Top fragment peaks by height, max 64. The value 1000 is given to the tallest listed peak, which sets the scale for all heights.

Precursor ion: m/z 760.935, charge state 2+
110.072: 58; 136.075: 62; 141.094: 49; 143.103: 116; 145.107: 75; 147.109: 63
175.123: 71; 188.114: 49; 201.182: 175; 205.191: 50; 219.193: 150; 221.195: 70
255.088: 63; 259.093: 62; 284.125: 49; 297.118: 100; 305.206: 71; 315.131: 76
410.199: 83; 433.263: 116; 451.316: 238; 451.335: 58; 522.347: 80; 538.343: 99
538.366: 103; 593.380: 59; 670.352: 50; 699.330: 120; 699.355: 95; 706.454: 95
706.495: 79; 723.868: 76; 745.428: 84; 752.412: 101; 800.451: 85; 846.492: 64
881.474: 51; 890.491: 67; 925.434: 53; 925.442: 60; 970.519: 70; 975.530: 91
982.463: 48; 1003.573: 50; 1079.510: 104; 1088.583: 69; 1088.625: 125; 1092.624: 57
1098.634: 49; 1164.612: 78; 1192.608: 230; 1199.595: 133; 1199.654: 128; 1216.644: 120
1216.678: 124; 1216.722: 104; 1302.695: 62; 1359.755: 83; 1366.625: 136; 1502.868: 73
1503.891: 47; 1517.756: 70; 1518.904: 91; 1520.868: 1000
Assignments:
433.263,b1
745.428,y7
846.492,y8
890.491,b6
975.530,y9
1003.573,b7
1088.625,y10
Candidates, best first:
  (itraq8)-QLETGGLVIMR (prob. 90%)
Elemental formula: C59[13C]7H117N18[15N]O19S; Calculated monoisotopic mass: 1519.8699 Da; Matched intensity: 9%; Cleavages seen: 6 of 10; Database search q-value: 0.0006; Precursor neutral mass: 1519.855 Da; Stretches of unproven order: V8-R11

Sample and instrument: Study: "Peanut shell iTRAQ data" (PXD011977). The sample comes from Arachis hypogaea. The sample: run type: fraction series; material: shell; extract: high-pH reversed-phase peptide fraction; itraq channels: mixed treatment conditions. The digesting enzyme was trypsin. The spectra were recorded on TripleTOF 5600.